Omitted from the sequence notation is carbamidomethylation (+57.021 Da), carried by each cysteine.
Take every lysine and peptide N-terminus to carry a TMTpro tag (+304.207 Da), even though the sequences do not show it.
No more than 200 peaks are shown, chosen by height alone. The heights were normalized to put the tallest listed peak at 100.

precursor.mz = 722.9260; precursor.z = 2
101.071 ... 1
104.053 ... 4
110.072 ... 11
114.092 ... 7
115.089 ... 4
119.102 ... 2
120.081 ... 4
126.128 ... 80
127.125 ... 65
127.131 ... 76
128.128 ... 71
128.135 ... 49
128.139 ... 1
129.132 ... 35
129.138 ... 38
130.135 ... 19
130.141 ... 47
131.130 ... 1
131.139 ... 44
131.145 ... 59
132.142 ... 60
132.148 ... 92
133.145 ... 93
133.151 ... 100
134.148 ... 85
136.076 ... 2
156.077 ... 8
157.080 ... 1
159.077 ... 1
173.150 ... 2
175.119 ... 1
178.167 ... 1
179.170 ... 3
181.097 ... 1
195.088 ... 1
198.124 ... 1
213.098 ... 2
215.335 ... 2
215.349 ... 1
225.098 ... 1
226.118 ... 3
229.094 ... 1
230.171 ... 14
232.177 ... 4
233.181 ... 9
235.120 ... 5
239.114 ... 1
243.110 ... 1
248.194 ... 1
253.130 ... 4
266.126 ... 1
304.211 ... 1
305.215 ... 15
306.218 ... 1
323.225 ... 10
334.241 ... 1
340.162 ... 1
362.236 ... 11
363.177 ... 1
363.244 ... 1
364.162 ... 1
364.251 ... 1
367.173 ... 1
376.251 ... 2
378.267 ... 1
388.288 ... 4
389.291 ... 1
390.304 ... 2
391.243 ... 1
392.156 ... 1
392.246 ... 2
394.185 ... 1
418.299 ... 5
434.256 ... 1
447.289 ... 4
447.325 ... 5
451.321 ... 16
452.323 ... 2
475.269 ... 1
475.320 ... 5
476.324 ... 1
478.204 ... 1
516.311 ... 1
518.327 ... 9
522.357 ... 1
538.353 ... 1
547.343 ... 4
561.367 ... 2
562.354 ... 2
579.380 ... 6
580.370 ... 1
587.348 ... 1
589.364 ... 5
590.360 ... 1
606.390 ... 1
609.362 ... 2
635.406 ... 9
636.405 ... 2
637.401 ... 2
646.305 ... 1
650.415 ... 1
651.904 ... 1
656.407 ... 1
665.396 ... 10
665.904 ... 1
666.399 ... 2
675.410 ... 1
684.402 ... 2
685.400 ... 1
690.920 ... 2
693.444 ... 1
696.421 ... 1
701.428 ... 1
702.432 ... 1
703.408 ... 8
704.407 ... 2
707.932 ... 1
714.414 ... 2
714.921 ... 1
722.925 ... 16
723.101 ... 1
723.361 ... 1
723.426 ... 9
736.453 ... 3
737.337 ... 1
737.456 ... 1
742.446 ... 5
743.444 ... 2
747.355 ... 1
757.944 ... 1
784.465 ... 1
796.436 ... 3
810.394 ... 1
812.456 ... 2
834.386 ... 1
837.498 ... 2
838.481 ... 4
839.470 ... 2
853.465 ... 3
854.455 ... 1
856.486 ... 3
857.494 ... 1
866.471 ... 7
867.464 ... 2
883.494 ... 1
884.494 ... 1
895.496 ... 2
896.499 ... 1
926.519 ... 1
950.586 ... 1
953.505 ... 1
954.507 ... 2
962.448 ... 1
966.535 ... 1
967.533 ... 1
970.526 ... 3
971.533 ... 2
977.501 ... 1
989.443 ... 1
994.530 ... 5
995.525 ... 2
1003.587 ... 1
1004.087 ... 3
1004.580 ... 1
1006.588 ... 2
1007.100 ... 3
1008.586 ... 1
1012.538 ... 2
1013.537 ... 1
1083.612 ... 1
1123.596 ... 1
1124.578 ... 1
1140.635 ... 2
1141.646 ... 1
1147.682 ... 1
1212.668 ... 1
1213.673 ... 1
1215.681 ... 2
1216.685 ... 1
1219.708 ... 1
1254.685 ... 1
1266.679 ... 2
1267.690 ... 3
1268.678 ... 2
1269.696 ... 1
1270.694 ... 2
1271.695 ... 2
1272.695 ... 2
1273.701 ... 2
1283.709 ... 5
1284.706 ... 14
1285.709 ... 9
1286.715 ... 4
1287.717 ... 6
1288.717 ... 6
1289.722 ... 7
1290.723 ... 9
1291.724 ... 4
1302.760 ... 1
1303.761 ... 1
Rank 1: GINNYQK
ID confidence: near certain, 99%
Lower-ranked matches: none
Precursor error: +3.0 ppm
Explained intensity: 77%
Cleavages seen: 6 of 6
Protein: E3 ubiquitin-protein ligase RNF113A (RNF113A, O15541)
Residues: 155-161
Species: Homo sapiens
Observed mass: 1443.837 Da
Identified fragments:
101.071 imm. Q
126.128 reporter ion
127.125 reporter ion
127.131 reporter ion
128.128 reporter ion
128.135 reporter ion
128.139 reporter ion
129.132 reporter ion
129.138 reporter ion
130.135 reporter ion
130.141 reporter ion
131.130 reporter ion
131.139 reporter ion
131.145 reporter ion
132.142 reporter ion
132.148 reporter ion
133.145 reporter ion
133.151 reporter ion
134.148 reporter ion
136.076 imm. Y
305.215 cleaved tag
306.218 cleaved tag isotope
334.241 a1
362.236 b1
392.156 internal NNY
447.325 a2
451.321 y1
452.323 y1 isotope
475.320 b2
476.324 b2 isotope
561.367 a3
562.354 y2-NH3
579.380 y2
589.364 b3
675.410 a4
703.408 b4
704.407 b4 isotope
714.414 precursor-NH3++
714.921 precursor-NH3++ isotope
722.925 precursor++
723.426 precursor++ isotope
742.446 y3
743.444 y3 isotope
838.481 y4-H2O
856.486 y4
857.494 y4 isotope
866.471 b5
953.505 y5-NH3
966.535 a6
967.533 a6 isotope
970.526 y5
971.533 y5 isotope
977.501 b6-NH3
994.530 b6
995.525 b6 isotope
1083.612 y6

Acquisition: The material is from Homo sapiens. Thermal proteome profiling of 20 childhood B cell precursor acute lymphoblastic leukemia cell lines was used to detect functional proteoform groups from peptide melting curves and to link proteoform thermal stability to drug sensitivity. Each TMTpro 16-plex set combines eight heating temperatures (41–63 °C) of two cell lines and was deeply fractionated by HiRIEF before LC-MS/MS. Sample details: material: cells; health: childhood B cell precursor acute lymphoblastic leukemia; extract: soluble protein after heat treatment; fraction: 55. Digestion of the proteins employed trypsin. Recorded with HCD fragmentation (instrument: Q Exactive HF).